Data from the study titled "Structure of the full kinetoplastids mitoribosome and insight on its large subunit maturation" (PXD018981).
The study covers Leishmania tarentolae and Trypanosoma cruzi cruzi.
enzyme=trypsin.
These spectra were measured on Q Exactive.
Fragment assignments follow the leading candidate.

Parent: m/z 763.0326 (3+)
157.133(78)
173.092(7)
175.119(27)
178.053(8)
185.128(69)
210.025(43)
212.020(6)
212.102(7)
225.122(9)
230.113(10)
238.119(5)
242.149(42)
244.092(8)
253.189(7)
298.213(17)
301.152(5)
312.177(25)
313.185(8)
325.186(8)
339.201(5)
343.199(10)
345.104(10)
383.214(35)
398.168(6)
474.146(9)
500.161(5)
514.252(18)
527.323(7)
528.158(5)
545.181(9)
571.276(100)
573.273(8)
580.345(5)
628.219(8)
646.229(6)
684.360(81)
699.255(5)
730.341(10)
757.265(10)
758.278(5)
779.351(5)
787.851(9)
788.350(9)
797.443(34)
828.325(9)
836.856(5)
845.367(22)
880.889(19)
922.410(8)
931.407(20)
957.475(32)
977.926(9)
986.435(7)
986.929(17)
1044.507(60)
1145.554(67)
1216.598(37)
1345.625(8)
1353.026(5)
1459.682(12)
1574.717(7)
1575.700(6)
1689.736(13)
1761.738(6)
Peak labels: 157.13 a2, 173.09 int. TA, 175.12 y1, 185.13 b2, 212.10 int. QT-H2O, 230.11 int. QT, 242.15 int. IQ, 244.09 int. NE, 298.21 b3, 301.15 int. QTA, 312.18 y2, 325.19 int. IQT-H2O, 343.20 int. IQT, 345.10 int. N[+0.9840]DN, 383.21 y3, 474.15 int. N[+0.9840]DNE, 514.25 y4, 527.32 b5, 571.28 y5, 573.27 y10^2, 580.35 b6-H2O, 684.36 y6, 730.34 y13^2, 779.35 y14-NH3^2, 787.85 y14^2, 788.35 y14^2 isotope, 797.44 y7, 836.86 y15-NH3^2, 845.37 y15^2, 880.89 y16^2, 922.41 y17-H2O^2, 931.41 y17^2, 957.48 y8, 986.44 y18-H2O^2, 986.93 y18-NH3^2, 1044.51 y9, 1145.55 y10, 1216.60 y11, 1345.63 y12, 1459.68 y13, 1574.72 y14, 1689.74 y15
Matches:
- AIIQTAN[+0.9840]DNEATSC[+57.0215]ILGMAHR, probability 95%
Modified residues: deamidation on N7 and carbamidomethylation on C14
Chemical formula: C93H155N29O34S2
Theoretical neutral mass: 2286.0733 Da
Intensity explained: 84%
Bonds covered: 19 of 20